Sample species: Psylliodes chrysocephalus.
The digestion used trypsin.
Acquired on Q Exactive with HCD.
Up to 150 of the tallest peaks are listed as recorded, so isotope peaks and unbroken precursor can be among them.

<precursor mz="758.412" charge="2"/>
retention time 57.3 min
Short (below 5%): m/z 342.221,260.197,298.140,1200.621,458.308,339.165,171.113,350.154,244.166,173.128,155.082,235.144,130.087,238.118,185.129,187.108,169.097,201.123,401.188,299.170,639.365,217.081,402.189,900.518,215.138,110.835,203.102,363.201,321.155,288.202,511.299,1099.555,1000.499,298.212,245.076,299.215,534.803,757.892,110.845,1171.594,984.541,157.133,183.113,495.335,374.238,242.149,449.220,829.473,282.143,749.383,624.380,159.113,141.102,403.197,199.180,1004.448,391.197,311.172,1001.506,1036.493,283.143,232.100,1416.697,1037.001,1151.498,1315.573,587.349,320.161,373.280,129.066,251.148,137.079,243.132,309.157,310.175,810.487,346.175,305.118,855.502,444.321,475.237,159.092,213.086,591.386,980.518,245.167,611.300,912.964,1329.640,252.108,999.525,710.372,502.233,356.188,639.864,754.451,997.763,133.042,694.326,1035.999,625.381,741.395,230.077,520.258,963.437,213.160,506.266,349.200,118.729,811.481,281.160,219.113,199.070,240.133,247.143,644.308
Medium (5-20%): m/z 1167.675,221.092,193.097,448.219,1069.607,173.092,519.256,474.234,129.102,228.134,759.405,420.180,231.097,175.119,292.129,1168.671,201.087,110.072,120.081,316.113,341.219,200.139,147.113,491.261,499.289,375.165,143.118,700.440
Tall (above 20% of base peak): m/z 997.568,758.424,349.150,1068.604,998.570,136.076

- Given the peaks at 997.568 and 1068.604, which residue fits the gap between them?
  A gap of 71.036 fits alanine (A), residue mass 71.037.

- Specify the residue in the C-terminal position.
  R = arginine.

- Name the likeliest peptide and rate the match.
  GYQVAPAELEAVIR
Probability correct: 0.99

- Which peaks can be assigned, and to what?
  175.119,y(1)
288.202,y(2)
458.308,y(4)
587.349,y(5)
700.440,y(6)
829.473,y(7)
900.518,y(8)
997.568,y(9)
499.289,y(9)++
1068.604,y(10)
534.803,y(10)++
1167.675,y(11)
221.092,b(2)
349.150,b(3)
448.219,b(4)
519.256,b(5)
639.365,y(12)-H2O++
502.233,b(5)-NH3
193.097,a(2)
321.155,a(3)
491.261,a(5)
141.102,int(AP-CO)
143.118,int(VA-CO)
169.097,int(AP)
171.113,int(VA)
173.092,int(AE-CO)
200.139,int(QV-CO)
201.087,int(AE)
213.160,int(VI)
215.138,int(EL-CO)
228.134,int(QV)
240.133,int(APA)
243.132,int(EL)
292.129,int(YQ)
298.140,int(PAE)
299.170,int(QVA)
391.197,int(YQV)
611.300,int(PAELEA)
136.076,immonium Y
137.079,immonium Y isotope
350.154,b(3) isotope
449.220,b(4) isotope
520.258,b(5) isotope
639.864,y(12)-H2O++ isotope
998.570,y(9) isotope
1069.607,y(10) isotope
1168.671,y(11) isotope